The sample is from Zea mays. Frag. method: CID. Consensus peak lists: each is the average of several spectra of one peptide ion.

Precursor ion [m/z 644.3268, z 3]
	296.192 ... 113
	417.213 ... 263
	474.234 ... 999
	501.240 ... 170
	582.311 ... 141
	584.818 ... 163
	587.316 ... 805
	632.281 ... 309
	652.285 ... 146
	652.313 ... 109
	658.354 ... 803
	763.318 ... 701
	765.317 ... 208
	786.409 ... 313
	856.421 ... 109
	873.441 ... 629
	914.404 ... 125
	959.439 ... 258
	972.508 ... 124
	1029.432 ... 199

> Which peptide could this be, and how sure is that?
1. MLQQMMPVVSQALGGAGGR, 0.99

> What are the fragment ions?
y6 = 474.23; y7 = 587.32; y8 = 658.35; b6 = 763.32; y10 = 873.44; y9 = 786.41; b5 = 632.28; y5 = 417.21; b8 = 959.44; b4 = 501.24; y13(2+) = 584.82; internal-PVVSQA = 582.31; y11 = 972.51; internal-PVV = 296.19; y10-17 = 856.42

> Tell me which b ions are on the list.
b4, b5, b6 and b8.

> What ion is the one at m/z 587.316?
Ion: y7. m/z: 587.316. Corresponds to the last 7 residues (LGGAGGR), charge 1+.

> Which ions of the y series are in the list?
y5, y6, y7, y8, y9, y10, y11 and y13.